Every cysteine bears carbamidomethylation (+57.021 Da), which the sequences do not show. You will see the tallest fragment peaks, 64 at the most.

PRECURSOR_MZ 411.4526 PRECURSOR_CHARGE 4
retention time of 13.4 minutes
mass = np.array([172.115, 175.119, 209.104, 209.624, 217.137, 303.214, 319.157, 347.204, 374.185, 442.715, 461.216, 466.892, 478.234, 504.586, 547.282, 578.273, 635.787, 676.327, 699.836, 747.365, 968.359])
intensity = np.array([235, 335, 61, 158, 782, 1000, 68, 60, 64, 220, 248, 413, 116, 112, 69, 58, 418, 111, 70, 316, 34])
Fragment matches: [(175.12, "y1"), (209.10, "int AH"), (209.62, "y3²⁺"), (217.14, "a2"), (303.21, "y2"), (319.16, "y8³⁺"), (374.19, "y6²⁺"), (442.72, "y7²⁺"), (466.89, "y12³⁺"), (478.23, "y8²⁺"), (504.59, "y13³⁺"), (547.28, "y4"), (578.27, "y10²⁺"), (635.79, "y11²⁺"), (676.33, "y5"), (699.84, "y12²⁺"), (747.37, "y6")]
Call: MIKDAEAHAEEDKR 99%
Chemical formula: C67H111N21O25S | Theoretical neutral mass: 1641.7781 Da | Explained intensity: 88% | Cleavages seen: 12 of 13 | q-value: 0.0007 | Observed mass: 1641.781 Da

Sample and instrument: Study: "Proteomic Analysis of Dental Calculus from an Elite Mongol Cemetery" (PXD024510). Sample details: organism: Homo sapiens; material: dental calculus (archaeological); extract: SP3 protein extraction, trypsin digest. The peptides come from proteins digested with trypsin. Tandem mass spectra were obtained on Q Exactive.